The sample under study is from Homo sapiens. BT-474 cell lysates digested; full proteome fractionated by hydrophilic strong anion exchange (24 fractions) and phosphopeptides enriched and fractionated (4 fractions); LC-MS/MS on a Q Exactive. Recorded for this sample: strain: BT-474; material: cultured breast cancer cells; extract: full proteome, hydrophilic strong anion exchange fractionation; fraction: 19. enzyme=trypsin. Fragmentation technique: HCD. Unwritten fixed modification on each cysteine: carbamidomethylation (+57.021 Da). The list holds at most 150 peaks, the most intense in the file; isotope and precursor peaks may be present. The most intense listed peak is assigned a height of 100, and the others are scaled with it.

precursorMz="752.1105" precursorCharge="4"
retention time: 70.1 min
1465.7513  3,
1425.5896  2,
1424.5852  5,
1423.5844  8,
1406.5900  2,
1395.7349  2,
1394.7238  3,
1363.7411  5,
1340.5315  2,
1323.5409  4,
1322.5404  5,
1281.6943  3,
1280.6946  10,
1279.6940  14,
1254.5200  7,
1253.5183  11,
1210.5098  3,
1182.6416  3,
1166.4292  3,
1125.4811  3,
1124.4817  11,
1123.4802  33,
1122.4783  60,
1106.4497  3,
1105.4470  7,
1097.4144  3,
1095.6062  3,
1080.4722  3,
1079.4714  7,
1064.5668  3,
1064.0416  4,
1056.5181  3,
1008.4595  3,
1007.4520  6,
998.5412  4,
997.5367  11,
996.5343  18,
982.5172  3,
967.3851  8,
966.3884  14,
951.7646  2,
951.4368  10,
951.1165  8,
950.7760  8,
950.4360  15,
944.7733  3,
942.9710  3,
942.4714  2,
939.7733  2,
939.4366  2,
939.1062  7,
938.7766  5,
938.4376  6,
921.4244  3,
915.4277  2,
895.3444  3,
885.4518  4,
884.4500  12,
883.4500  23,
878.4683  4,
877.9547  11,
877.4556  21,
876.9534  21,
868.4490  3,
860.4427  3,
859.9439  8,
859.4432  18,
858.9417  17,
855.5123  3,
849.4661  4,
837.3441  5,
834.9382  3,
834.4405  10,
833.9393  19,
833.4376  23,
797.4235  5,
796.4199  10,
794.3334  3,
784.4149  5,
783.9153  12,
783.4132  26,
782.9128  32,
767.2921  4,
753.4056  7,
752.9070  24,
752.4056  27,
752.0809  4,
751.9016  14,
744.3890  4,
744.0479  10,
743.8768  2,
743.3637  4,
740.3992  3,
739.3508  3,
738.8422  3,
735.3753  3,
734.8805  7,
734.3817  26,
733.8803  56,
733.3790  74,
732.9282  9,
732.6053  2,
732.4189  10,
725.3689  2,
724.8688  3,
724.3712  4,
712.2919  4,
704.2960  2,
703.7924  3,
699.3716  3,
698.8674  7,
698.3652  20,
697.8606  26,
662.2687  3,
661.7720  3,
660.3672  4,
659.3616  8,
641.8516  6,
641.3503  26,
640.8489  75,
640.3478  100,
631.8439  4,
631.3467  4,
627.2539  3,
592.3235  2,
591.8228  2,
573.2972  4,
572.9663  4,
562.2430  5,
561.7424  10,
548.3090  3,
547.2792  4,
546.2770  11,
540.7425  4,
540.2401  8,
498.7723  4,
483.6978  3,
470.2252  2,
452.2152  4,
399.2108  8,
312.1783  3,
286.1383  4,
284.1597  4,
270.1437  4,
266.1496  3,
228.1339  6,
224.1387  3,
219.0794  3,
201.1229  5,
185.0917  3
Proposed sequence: [+43.0058]-IAQNDHDLGDMSTVADPSVISHLFSHR (0.99)
Elemental formula: C127H197N39O44S | Calculated monoisotopic mass: 3004.4097 Da | Intensity explained: 75% | Protein: Acetyl-coenzyme A synthetase, cytoplasmic (ACSS2, Q9NR19) | Protein's organism: Homo sapiens
Matched peaks:
- int PS, 185.0917
- int TV, 201.1229
- int MS, 219.0794
- b2, 228.1339
- int PSV-H2O, 266.1496
- int PSV, 284.1597
- int DLG, 286.1383
- y2, 312.1783
- y3, 399.2108
- y8++, 498.7723
- y4, 546.2770
- y4 isotope, 547.2792
- y9++, 548.3090
- b10++, 561.7424
- b10++ isotope, 562.2430
- y10++, 591.8228
- y10++ isotope, 592.3235
- y11-H2O++, 631.3467
- y11-H2O++ isotope, 631.8439
- y11++, 640.3478
- y11++ isotope, 640.8489
- y11++ 2nd isotope, 641.3503
- y11++ 3rd isotope, 641.8516
- y5, 659.3616
- y5 isotope, 660.3672
- b12-H2O++, 661.7720
- b12-NH3++, 662.2687
- y12++, 697.8606
- y12++ isotope, 698.3652
- y12++ 2nd isotope, 698.8674
- y12++ 3rd isotope, 699.3716
- b13-H2O++, 712.2919
- y13-H2O++, 724.3712
- y13-H2O++ isotope, 724.8688
- y13-H2O++ 2nd isotope, 725.3689
- y13++, 733.3790
- y13++ isotope, 733.8803
- y13++ 2nd isotope, 734.3817
- y13++ 3rd isotope, 734.8805
- y14++, 782.9128
- y14++ isotope, 783.4132
- y14++ 2nd isotope, 783.9153
- y14++ 3rd isotope, 784.4149
- y6, 796.4199
- y6 isotope, 797.4235
- y15++, 833.4376
- y15++ isotope, 833.9393
- y15++ 2nd isotope, 834.4405
- y15++ 3rd isotope, 834.9382
- b7, 837.3441
- y16-NH3++, 868.4490
- y16++, 876.9534
- y16++ isotope, 877.4556
- y16++ 2nd isotope, 877.9547
- y7, 883.4500
- y7 isotope, 884.4500
- y7 2nd isotope, 885.4518
- y17++, 942.4714
- y17++ isotope, 942.9710
- b8, 950.4360
- b8 isotope, 951.4368
- y8, 996.5343
- y8 isotope, 997.5367
- y8 2nd isotope, 998.5412
- b9, 1007.4520
- b9 isotope, 1008.4595
- y9, 1095.6062
- b10-NH3, 1105.4470
- b10-NH3 isotope, 1106.4497
- b10, 1122.4783
- b10 isotope, 1123.4802
- b10 2nd isotope, 1124.4817
- b10 3rd isotope, 1125.4811
- y10, 1182.6416
- b11, 1253.5183
- b11 isotope, 1254.5200
- y11, 1279.6940
- y11 isotope, 1280.6946
- y11 2nd isotope, 1281.6943
- b12-H2O, 1322.5404
- b12-H2O isotope, 1323.5409
- y12, 1394.7238
- y12 isotope, 1395.7349
- b13-H2O, 1423.5844
- b13-H2O isotope, 1424.5852
- b13-H2O 2nd isotope, 1425.5896
- y13, 1465.7513